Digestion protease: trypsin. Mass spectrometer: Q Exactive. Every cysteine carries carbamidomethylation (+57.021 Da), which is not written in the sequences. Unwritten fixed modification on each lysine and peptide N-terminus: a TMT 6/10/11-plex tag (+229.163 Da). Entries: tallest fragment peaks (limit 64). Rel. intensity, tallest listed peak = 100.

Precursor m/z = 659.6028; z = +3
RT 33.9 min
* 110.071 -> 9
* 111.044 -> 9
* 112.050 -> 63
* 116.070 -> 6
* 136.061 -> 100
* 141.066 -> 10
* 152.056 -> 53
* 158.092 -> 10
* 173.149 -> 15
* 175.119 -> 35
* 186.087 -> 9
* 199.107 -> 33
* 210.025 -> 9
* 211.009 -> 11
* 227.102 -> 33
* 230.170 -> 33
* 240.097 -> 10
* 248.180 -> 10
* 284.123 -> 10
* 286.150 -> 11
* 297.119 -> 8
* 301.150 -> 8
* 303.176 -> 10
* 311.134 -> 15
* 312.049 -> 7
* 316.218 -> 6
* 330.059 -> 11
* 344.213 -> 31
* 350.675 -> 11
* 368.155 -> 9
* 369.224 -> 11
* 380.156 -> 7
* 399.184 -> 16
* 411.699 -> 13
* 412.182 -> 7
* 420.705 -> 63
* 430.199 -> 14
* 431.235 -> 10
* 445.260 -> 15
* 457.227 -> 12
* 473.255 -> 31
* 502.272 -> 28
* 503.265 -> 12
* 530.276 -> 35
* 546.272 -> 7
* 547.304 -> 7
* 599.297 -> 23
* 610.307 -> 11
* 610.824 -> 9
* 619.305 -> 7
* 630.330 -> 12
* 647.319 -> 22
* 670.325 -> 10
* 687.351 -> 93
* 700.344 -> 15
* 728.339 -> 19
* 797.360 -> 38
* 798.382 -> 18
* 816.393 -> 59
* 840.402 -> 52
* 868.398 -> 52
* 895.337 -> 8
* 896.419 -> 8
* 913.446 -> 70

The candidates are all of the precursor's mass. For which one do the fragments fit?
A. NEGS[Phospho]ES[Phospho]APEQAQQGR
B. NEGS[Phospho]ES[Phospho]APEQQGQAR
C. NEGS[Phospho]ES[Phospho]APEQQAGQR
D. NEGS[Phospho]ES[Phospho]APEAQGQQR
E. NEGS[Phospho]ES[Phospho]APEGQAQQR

The answer is E. Match counts for b and y ions: 8 for A, 9 for B, 10 for C, 10 for D and 12 for E.

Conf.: 99%
Peak annotations: y1-NH3 (158.09) | y1 (175.12) | tag ion (230.17) | internal PEG (284.12) | y2-NH3 (286.15) | y2 (303.18) | a1 (316.22) | b1 (344.21) | internal PEGQ (412.18) | y3 (431.24) | a2 (445.26) | y8^2 (457.23) | b2 (473.26) | y4 (502.27) | b3 (530.28) | b4-H3PO4 (599.30) | y5 (630.33) | y6-NH3 (670.33) | y6 (687.35) | b5-H3PO4 (728.34) | y7-H2O (798.38) | y7 (816.39) | b6-H3PO4 (895.34) | y8-NH3 (896.42) | y8 (913.45)